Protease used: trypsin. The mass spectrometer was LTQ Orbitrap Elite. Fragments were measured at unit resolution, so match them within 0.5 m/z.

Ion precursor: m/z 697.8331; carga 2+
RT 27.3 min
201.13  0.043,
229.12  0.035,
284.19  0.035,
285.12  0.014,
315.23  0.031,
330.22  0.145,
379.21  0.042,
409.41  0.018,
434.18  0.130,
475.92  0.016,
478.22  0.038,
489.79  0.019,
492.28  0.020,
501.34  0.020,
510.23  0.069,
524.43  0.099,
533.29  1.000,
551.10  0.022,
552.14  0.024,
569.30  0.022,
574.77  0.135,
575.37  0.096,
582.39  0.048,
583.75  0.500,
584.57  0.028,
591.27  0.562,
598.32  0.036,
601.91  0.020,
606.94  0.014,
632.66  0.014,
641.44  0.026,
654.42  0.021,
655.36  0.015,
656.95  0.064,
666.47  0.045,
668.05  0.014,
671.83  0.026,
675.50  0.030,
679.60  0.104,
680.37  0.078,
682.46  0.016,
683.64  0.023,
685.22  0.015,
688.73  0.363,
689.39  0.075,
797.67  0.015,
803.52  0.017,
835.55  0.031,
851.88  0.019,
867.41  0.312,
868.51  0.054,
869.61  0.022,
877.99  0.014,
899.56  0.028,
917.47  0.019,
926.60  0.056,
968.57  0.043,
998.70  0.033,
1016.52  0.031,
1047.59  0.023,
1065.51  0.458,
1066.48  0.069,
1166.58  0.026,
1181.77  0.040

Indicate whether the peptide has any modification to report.
Yes. Mods: oxidation on M11.

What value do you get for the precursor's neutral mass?
1393.652 Da, i.e. (m/z − 1.00728) × 2.

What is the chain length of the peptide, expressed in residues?
Its length is 12 residues.

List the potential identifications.
DLTPTPEYVGM[Oxidation]R
Confidence: 99%

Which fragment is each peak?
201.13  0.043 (a2),
229.12  0.035 (b2),
284.19  0.035 (unassigned),
285.12  0.014 (unassigned),
315.23  0.031 (unassigned),
330.22  0.145 (b3),
379.21  0.042 (y3),
409.41  0.018 (unassigned),
434.18  0.130 (y7^2),
475.92  0.016 (unassigned),
478.22  0.038 (y4),
489.79  0.019 (unassigned),
492.28  0.020 (unassigned),
501.34  0.020 (unassigned),
510.23  0.069 (b5-H2O),
524.43  0.099 (y9-H2O^2),
533.29  1.000 (y9^2),
551.10  0.022 (unassigned),
552.14  0.024 (unassigned),
569.30  0.022 (unassigned),
574.77  0.135 (y10-H2O^2),
575.37  0.096 (unassigned),
582.39  0.048 (unassigned),
583.75  0.500 (y10^2),
584.57  0.028 (unassigned),
591.27  0.562 (unassigned),
598.32  0.036 (unassigned),
601.91  0.020 (unassigned),
606.94  0.014 (unassigned),
632.66  0.014 (unassigned),
641.44  0.026 (y5),
654.42  0.021 (unassigned),
655.36  0.015 (unassigned),
656.95  0.064 (unassigned),
666.47  0.045 (unassigned),
668.05  0.014 (unassigned),
671.83  0.026 (unassigned),
675.50  0.030 (unassigned),
679.60  0.104 (unassigned),
680.37  0.078 (unassigned),
682.46  0.016 (unassigned),
683.64  0.023 (unassigned),
685.22  0.015 (unassigned),
688.73  0.363 (p-H2O^2),
689.39  0.075 (unassigned),
797.67  0.015 (unassigned),
803.52  0.017 (unassigned),
835.55  0.031 (unassigned),
851.88  0.019 (unassigned),
867.41  0.312 (y7),
868.51  0.054 (y7+i),
869.61  0.022 (unassigned),
877.99  0.014 (unassigned),
899.56  0.028 (b8-H2O),
917.47  0.019 (b8),
926.60  0.056 (unassigned),
968.57  0.043 (y8),
998.70  0.033 (unassigned),
1016.52  0.031 (b9),
1047.59  0.023 (y9-H2O),
1065.51  0.458 (y9),
1066.48  0.069 (y9+i),
1166.58  0.026 (y10),
1181.77  0.040 (unassigned)

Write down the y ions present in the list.
y3, y4, y5, y7, y8, y9 and y10.

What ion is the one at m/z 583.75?
The signal at m/z 583.75 is annotated y10^2: the last 10 residues (TPTPEYVGMR), charge 2+.

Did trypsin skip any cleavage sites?
No site was missed.

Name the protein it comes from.
Large ribosomal subunit protein uL15/eL18 domain-containing protein (Tb05.6E7.1030, Q57U68), residues 96 to 107.